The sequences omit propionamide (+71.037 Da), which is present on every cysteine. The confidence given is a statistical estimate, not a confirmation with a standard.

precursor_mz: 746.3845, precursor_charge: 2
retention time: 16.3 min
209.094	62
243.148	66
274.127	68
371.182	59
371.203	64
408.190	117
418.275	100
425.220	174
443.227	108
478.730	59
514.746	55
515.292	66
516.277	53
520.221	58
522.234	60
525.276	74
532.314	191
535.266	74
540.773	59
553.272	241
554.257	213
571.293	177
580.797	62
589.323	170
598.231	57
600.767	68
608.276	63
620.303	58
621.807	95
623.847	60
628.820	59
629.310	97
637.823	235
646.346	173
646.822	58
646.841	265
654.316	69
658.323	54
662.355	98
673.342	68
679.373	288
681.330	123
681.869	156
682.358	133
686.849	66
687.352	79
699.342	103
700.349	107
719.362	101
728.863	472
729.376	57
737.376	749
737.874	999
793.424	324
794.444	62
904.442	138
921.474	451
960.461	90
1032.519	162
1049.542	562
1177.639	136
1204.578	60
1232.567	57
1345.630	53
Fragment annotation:
- y5, 532.314
- y6 +F, 679.373
- y7 +N, 793.424
- y8 +Q, 921.474
- y9 +Q, 1049.542
- y9 2+, 525.276
- y10 +K, 1177.639
- y10 2+, 589.323
- y11 2+ +N, 646.346
- y12 2+ +A, 681.869
- b4, 443.227
- b5 +Q, 571.293
- b6 +Q, 699.342
- b8 +NF, 960.461
- b11 +NTG, 1232.567
- b12 +I, 1345.630
- y5-NH3, 515.292
- y6-NH3, 662.355
- y8-NH3, 904.442
- y9-NH3, 1032.519
- y9-H2O 2+, 516.277
- y10-NH3 2+, 580.797
- y11-NH3 2+, 637.823
- y12-NH3 2+, 673.342
- b4-H2O, 425.220
- b5-H2O, 553.272
- b5-NH3, 554.257
- b6-H2O, 681.330
- b11-NH3 2+, 608.276
- a11, 1204.578
- parent-H2O 2+, 737.376
- parent-NH3 2+, 737.874
- internal NK, 243.148
- internal NKQ, 371.203
Candidate sequences: {"EANKQQNFNTGIK": "very strong"}
Modified residues: none
Formula: C63H102N20O22
Precursor error: +4.5 ppm
Bond coverage: 10 of 12
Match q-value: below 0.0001
Protein's organism: Homo sapiens
Neutral mass: 1490.754 Da
Order taken from the database: N9-G11

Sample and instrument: The sample material stems from Homo sapiens. Conditions of this sample: material: cerebral cortex; clinical group: Alzheimer disease; extract: sarkosyl-insoluble fraction. The protease here was trypsin. MS/MS acquired on timsTOF Pro.